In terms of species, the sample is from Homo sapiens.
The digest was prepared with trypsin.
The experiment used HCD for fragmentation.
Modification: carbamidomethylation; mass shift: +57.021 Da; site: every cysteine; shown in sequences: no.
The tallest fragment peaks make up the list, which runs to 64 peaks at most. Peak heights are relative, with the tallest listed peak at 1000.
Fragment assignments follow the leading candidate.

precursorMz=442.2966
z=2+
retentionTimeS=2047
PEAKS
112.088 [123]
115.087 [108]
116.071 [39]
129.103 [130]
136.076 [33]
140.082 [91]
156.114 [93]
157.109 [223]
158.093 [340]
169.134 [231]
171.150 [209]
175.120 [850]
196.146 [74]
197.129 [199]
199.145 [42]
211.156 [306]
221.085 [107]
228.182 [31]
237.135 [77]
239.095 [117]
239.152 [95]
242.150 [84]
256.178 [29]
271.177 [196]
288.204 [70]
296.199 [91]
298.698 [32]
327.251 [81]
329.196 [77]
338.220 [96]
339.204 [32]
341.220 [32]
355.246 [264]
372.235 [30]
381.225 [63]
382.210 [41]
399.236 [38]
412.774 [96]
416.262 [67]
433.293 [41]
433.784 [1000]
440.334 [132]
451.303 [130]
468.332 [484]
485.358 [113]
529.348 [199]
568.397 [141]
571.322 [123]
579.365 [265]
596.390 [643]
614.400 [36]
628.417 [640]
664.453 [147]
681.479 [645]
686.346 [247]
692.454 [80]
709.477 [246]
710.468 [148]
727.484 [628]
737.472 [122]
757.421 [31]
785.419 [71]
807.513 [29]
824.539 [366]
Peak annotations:
175.120: y1 +R
288.204: y2 +L
416.262: y3 +Q
529.348: y4 +I
628.417: y5 +V
727.484: y6 +V
256.178: b2 +RV
355.246: b3 +V
468.332: b4 +I
596.390: b5 +Q
298.698: b5^2+
709.477: b6 +L
157.109: y1-H2O
158.093: y1-NH3
271.177: y2-NH3
399.236: y3-NH3
239.152: b2-NH3
338.220: b3-NH3
451.303: b4-NH3
579.365: b5-NH3
692.454: b6-NH3
228.182: a2
327.251: a3
440.334: a4
568.397: a5
681.479: a6
433.293: parent-H2O^2+
433.784: parent-NH3^2+
171.150: int VV-CO
199.145: int VV
242.150: int IQ
341.220: int VIQ
112.088: imm R-NH3
First choice: RVVIQLR
Confidence in the match: 99%
PTMs: none
Elemental formula: C39H74N14O9
Calculated mass: 882.5763 Da
Matched intensity: 70%
Cleavages seen: 6 of 6
Taxon: Homo sapiens
Neutral mass: 882.579 Da